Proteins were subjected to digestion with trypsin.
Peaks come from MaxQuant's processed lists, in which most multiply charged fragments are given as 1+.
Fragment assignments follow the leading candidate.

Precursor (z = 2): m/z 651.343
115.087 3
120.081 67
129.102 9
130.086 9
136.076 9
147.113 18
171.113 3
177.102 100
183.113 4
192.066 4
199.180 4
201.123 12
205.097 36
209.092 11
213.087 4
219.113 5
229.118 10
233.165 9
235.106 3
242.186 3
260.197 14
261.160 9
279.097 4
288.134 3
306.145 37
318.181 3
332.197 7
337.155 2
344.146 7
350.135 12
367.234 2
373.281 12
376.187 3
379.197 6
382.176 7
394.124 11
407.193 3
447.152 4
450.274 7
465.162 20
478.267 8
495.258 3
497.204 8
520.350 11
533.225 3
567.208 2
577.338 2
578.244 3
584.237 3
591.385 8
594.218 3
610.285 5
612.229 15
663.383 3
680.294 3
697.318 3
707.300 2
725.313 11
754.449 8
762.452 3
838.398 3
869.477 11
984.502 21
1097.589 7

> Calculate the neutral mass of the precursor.
Evaluating 2 × (m/z − 1.00728) gives 1300.671 Da.

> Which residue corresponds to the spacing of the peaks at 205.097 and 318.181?
The observed gap, 113.084, agrees with the residue mass of leucine or isoleucine (L/I), 113.084.

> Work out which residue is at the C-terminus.
Lysine (K)

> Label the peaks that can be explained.
y1	147.11
y2	260.20
y3	373.28
y4	520.35
y5	591.39
y6	754.45
y7	869.48
y8	984.50
y9	1097.59
b2	205.10
b3	318.18
y1-18	129.10
y1-17	130.09
y2-18	242.19
a2	177.10
int LD-28	201.12
int AF	219.11
int LD	229.12
int FL-28	233.17
int YA	235.11
int FL	261.16
int DY	279.10
int AFL	332.20
int LDD	344.15
int DYA	350.14
int FLD	376.19
int YAF	382.18
int DDY	394.12
int DDYA	465.16
int YAFL	495.26
int DYAF	497.20
imm. F	120.08
imm. Y	136.08

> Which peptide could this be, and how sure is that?
GFLDDYAFLIK - confident

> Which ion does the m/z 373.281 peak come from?
m/z 373.281, ion y3, the last 3 residues (LIK), charge 1+.

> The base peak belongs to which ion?
The peak at m/z 177.102 is assigned to a2, which represents the first 2 residues (GF), charge 1+, minus CO.

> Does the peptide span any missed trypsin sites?
There are none.